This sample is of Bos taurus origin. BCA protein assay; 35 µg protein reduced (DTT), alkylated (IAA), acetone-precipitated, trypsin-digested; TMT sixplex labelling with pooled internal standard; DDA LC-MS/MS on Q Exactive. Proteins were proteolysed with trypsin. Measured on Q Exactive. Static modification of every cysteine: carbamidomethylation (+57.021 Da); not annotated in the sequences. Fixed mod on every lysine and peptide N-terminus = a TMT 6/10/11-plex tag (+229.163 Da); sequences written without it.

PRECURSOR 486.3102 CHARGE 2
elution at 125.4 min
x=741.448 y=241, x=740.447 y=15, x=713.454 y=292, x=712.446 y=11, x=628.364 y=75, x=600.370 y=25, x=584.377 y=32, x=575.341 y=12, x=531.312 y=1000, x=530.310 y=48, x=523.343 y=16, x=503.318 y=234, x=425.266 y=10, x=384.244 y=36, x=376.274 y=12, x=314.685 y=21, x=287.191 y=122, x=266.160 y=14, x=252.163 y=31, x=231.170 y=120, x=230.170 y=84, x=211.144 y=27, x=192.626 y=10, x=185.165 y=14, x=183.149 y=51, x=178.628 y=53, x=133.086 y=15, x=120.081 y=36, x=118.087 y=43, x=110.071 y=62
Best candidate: GPFPIIV
Confidence: 99%
Competing matches: -
Monoisotopic mass: 970.6054 Da; Mass error: +0.4 ppm; Matched intensity: 86%; Cleavages seen: 6 of 6; Protein match: Beta-casein (CSN2, P02666); Organism: Bos taurus; Order not fixed by the main ion series: none
Fragment matches:
118.087,y1
231.170,y2
287.191,b1
384.244,b2
531.312,b3
628.364,b4
741.448,b5
503.318,a3
600.370,a4
713.454,a5
183.149,int PI-CO
211.144,int PI
120.081,imm F
230.170,whole tag